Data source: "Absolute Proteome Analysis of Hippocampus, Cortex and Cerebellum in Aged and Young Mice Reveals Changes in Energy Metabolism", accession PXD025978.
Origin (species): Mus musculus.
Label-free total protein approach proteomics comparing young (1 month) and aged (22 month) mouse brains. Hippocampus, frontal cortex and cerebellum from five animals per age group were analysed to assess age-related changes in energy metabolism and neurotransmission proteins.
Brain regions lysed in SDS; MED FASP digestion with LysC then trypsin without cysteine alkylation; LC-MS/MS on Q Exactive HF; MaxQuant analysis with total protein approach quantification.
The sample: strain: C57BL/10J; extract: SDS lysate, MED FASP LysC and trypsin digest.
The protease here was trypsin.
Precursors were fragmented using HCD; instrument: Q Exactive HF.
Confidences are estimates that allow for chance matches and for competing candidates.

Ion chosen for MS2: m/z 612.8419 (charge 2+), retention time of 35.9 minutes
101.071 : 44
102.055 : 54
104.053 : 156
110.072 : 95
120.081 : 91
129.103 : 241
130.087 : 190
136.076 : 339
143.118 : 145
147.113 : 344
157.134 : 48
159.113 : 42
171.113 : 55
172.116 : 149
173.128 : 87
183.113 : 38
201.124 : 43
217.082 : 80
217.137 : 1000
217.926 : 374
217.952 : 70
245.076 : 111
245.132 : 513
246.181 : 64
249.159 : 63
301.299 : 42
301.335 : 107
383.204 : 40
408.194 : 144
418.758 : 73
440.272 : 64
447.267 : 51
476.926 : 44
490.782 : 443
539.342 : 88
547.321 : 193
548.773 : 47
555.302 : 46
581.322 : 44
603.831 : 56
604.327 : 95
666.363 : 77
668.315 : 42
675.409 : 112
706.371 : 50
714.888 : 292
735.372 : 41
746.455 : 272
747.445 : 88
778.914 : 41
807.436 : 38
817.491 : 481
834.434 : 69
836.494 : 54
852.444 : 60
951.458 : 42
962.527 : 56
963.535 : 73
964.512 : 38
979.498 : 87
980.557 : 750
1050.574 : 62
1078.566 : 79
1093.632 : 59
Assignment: MLYAATRATVK [secure]
PTMs: none; Calculated mass: 1223.6696 Da; Error: -0.3 ppm; Intensity explained: 67%; Bonds covered: 7 of 10; Organism: Mus musculus; Measured neutral mass: 1223.669 Da
Peak identities:
y1	147.113
y2	246.181
y6	675.409
y7	746.455
y8	817.491
y9	980.557
y9²⁺	490.782
y10	1093.632
y10²⁺	547.321
b2	245.132
b3	408.194
b9	979.498
b10	1078.566
y1-H2O	129.103
y1-NH3	130.087
y9-H2O	962.527
y9-NH3	963.535
a2	217.137
a10	1050.574
parent-H2O²⁺	603.831
parent-NH3²⁺	604.327
int(TV-CO)	173.128
int(TV-H2O)	183.113
int(TV)	201.124
imm M	104.053
imm Y	136.076